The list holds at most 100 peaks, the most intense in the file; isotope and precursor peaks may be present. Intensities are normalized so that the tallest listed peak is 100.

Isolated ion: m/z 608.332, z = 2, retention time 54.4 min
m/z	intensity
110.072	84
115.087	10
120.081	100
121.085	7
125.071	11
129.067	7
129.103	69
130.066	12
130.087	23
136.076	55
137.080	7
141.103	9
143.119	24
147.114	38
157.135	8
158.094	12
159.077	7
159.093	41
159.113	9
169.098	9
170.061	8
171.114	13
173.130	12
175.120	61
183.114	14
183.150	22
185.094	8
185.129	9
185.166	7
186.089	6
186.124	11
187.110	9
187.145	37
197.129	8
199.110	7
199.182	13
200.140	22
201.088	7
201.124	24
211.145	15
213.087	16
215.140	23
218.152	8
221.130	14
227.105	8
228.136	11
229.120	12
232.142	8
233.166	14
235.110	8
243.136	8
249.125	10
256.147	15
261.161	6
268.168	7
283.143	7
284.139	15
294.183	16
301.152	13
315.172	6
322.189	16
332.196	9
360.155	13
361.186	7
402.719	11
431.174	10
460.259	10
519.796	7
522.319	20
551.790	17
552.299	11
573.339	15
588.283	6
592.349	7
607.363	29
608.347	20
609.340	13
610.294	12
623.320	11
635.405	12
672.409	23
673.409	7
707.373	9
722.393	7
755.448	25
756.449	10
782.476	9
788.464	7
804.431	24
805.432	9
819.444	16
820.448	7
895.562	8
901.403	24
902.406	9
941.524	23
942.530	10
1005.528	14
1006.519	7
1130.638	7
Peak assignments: y(1) +R at 175.120, y(3) +GE at 361.186, y(4) +V at 460.259, y(5) +L at 573.339, y(6) +V at 672.409, y(7) +M(ox) at 819.444, y(8) +W at 1005.528, y(9)(2+) +P at 551.790, b(2) +IP at 211.145, y(1)-NH3 at 158.094, y(7)-CH4SO at 755.448, y(8)-CH4SO at 941.524, y(9)-CH4SO(2+) at 519.796, a(2) at 183.150, Imm-W at 159.093, y(6) isotope at 673.409, y(7)-CH4SO isotope at 756.449, y(7) isotope at 820.448, y(8)-CH4SO isotope at 942.530
Peptide call: IPWM(ox)VLVGER
Confidence: 99%
Mods: oxidation on M4 | Calculated monoisotopic mass: 1214.6482 Da | Matched intensity: 22% | Bond coverage: 8 of 9 | Stretches of unproven order: G8-E9

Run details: Digestion was done with trypsin. The method of fragmentation was HCD.